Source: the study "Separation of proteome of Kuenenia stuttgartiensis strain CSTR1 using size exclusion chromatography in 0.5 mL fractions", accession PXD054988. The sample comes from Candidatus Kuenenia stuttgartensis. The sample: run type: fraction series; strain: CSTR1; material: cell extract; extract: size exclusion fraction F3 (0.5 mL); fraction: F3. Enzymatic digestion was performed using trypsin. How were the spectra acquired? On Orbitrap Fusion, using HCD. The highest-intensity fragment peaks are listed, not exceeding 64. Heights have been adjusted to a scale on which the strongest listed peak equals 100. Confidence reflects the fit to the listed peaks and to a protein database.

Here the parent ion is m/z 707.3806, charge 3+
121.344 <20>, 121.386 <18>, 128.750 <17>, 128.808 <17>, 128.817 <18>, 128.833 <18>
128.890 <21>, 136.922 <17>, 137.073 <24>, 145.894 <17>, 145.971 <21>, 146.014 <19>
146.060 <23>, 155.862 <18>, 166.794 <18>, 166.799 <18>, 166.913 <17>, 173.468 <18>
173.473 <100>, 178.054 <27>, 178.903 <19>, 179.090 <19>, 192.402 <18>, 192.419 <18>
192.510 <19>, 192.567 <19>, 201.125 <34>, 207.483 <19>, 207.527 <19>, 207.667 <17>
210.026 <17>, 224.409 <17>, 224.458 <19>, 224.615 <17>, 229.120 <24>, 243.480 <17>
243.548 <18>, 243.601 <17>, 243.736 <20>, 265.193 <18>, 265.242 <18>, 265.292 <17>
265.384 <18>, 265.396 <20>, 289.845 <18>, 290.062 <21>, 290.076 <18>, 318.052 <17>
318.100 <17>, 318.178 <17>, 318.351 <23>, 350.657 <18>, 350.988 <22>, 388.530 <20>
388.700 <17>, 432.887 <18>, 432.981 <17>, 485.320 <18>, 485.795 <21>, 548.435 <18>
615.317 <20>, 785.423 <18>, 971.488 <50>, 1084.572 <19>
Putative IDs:
1) DILADALGPGLLGEAVYSAFK | good
Theoretical neutral mass: 2119.1201 Da
Mass error: -0.1 ppm
Bond coverage: 5 of 20
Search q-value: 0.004
Organism: Kuenenia stuttgartiensis
Measured neutral mass: 2119.120 Da
Peptide ends: one end was not made by the enzyme
Peak assignments:
- 971.488: y(9)
- 201.125: a(2)
- 229.120: b(2)
- 615.317: y(5)
- 1084.572: y(10)
- 785.423: y(7)